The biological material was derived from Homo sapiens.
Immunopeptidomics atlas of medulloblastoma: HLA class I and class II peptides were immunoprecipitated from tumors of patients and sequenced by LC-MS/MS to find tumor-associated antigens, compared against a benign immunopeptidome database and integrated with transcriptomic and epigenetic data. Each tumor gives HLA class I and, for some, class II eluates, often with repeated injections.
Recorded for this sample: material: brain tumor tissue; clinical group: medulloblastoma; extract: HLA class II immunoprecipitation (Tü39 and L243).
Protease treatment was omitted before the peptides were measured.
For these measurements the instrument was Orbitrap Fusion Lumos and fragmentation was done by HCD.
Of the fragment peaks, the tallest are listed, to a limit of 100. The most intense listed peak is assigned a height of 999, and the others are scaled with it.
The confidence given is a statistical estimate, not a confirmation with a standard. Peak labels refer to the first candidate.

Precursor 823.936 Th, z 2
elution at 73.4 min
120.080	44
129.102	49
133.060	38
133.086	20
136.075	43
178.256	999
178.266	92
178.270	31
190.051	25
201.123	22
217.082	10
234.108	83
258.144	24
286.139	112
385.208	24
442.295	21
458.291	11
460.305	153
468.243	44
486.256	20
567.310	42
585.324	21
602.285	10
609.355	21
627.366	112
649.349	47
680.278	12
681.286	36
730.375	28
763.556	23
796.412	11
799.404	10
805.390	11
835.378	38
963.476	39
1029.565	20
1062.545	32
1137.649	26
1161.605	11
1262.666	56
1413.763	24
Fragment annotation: y1 +N = 133.060 | y2 +T = 234.108 | y7 = 835.378 | y8 +K = 963.476 | y9 +V = 1062.545 | y10 +V = 1161.605 | y11 +T = 1262.666 | b3 +DGL = 286.139 | b4 +V = 385.208 | b5 +T = 486.256 | b6 +V = 585.324 | b11 = 1137.649 | b13 +FE = 1413.763 | y2-NH3 = 217.082 | b5-H2O = 468.243 | b6-H2O = 567.310 | a3 = 258.144 | internal PIDFE = 602.285 | Imm-F = 120.080
Top hit: DGLVTVVKPIDFETN [0.99]
Modifications: none
Molecular formula: C74H119N17O25
Explained intensity: 28%
Bond coverage: 9 of 14
Protein match: Cadherin-2 (CDH2, P19022)
Protein positions: 441-455
Neutral mass: 1645.857 Da
Order not fixed by the main ion series: D1-L3, P9-D11, F12-E13